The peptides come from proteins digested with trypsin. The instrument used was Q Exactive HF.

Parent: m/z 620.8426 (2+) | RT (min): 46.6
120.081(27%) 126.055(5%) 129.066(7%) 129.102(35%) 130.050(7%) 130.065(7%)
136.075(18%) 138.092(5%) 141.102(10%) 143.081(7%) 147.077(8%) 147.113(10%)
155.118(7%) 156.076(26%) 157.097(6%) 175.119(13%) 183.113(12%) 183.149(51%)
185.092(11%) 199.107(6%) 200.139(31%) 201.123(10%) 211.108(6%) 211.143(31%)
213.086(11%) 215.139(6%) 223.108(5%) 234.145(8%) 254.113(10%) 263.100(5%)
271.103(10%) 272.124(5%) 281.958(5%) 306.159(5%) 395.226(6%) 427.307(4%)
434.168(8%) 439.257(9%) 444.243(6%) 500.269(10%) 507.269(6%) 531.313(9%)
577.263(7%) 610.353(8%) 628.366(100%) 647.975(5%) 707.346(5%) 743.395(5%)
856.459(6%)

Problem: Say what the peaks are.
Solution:
ion	m/z
y1-H2O	129.102
a2	147.077
y1	147.113
y2	234.145
b3-H2O	254.113
b3	272.124
internal PPSL	395.226
internal PLID	439.257
y5	531.313
y6-H2O	610.353
y6	628.366
y7	743.395

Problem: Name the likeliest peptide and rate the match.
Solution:
- SSPLIDPPSLSK	0.99